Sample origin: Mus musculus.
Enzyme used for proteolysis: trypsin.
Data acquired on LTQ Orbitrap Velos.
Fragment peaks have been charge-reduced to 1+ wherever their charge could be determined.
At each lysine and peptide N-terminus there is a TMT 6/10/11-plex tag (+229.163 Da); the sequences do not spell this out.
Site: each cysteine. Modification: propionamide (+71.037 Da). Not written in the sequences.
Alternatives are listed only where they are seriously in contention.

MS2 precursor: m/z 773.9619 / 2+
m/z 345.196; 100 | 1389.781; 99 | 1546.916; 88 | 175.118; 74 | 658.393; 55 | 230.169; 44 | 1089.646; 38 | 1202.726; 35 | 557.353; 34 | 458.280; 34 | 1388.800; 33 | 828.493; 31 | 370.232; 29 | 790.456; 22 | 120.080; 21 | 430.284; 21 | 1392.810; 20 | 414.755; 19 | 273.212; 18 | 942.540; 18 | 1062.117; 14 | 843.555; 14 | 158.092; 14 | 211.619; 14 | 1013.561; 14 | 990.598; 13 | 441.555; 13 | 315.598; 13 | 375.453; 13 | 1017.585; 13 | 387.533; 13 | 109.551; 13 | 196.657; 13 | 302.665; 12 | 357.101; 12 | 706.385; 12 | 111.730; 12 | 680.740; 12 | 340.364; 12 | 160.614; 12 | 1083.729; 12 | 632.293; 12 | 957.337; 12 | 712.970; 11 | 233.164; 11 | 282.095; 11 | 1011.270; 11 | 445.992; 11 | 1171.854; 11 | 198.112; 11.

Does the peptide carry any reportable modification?
Nope.

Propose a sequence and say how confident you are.
1. DIVTVANAVFLR: almost certain

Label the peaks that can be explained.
{"b1": 345.196, "p": 1546.916, "y1": 175.118, "b4": 658.393, "tag ion": 230.169, "y10": 1089.646, "y11": 1202.726, "b3": 557.353, "b2": 458.280, "b6": 828.493, "y7": 790.456, "immonium F": 120.080, "a2": 430.284, "b7": 942.540, "y1-NH3": 158.092}